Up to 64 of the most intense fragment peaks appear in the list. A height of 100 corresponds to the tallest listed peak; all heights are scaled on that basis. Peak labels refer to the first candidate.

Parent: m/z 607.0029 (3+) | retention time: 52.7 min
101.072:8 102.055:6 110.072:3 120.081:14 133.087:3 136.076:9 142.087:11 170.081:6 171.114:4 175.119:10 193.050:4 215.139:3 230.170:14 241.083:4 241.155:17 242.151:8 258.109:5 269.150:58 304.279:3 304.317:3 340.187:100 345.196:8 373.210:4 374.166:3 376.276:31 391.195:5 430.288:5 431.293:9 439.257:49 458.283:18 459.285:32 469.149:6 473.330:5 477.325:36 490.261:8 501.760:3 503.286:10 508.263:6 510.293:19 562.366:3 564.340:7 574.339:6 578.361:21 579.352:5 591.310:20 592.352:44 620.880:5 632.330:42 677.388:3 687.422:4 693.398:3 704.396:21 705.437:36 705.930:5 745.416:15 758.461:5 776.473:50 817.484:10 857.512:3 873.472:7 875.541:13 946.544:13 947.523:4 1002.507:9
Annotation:
175.119 → y1
391.195 → y3
490.261 → y4
591.310 → y5
704.396 → y6
817.484 → y7
503.286 → b3
632.330 → b4
745.416 → b5
873.472 → b6
1002.507 → b7
374.166 → y3-NH3
101.072 → imm Q
102.055 → imm E
230.170 → cleaved tag
Top hit: (+229.16)-AMAELQELLTVSER
Reliability: 99%
Other contenders: none
PTMs: a TMT 6/10/11-plex tag on the N-terminus
Formula: C75[13C]4H136N19[15N]O26S
Calculated mass: 1817.9760 Da
Precursor mass error: +6.0 ppm
Backbone bonds with an ion: 10 of 13
Neutral mass: 1817.987 Da

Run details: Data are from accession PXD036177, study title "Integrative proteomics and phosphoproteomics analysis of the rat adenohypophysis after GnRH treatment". The sample material stems from Rattus norvegicus. The protein sample was treated with trypsin for digestion. Instrument = Q Exactive HF; fragmentation = HCD.